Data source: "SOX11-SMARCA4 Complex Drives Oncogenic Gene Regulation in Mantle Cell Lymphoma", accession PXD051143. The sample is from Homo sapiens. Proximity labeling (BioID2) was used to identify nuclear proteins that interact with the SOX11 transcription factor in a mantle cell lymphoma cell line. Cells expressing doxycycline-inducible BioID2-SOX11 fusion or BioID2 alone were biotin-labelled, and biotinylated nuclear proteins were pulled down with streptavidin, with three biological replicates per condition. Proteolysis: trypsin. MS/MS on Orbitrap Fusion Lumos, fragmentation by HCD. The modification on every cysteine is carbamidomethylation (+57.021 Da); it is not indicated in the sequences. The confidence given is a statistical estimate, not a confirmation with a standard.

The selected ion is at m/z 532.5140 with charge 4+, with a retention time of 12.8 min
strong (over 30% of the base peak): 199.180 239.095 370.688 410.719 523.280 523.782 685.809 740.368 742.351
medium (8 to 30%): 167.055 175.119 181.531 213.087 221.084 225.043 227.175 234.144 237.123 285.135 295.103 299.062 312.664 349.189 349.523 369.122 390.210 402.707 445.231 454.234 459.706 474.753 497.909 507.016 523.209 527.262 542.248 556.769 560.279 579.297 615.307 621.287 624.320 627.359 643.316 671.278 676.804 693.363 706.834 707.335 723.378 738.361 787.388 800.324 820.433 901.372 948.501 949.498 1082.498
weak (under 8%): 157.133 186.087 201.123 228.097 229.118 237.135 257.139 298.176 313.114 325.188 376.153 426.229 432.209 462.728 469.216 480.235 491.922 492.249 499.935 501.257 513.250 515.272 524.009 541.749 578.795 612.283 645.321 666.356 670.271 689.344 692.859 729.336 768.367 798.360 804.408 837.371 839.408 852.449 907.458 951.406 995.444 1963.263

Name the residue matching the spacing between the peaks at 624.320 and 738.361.
Difference 114.041, in line with asparagine (N) (residue mass 114.043).

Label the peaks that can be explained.
| m/z | ion |
|---|---|
| 175.12 | y1 +R |
| 390.21 | y4 +GSA |
| 624.32 | y6 +PH |
| 312.66 | y6^2 |
| 738.36 | y7 +N |
| 426.23 | y8^2 +L |
| 948.50 | y9 +P |
| 474.75 | y9^2 |
| 523.28 | y10^2 +P |
| 349.19 | y10^3 |
| 285.14 | b2 +FH |
| 768.37 | b6 |
| 839.41 | b7 +A |
| 1082.50 | b9 +NE |
| 541.75 | b9^2 |
| 578.80 | y11-H2O^2 |
| 257.14 | a2 |
| 740.37 | a6 |
| 325.19 | internal PLN |
| 670.27 | internal PEEANE |
| 349.52 | y10^3 isotope |
| 523.78 | y10^2 isotope |
| 579.30 | y11-H2O^2 isotope |
| 949.50 | y9 isotope |

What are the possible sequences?
1. FHKPEEANEPPLNPHGSAR (near certain)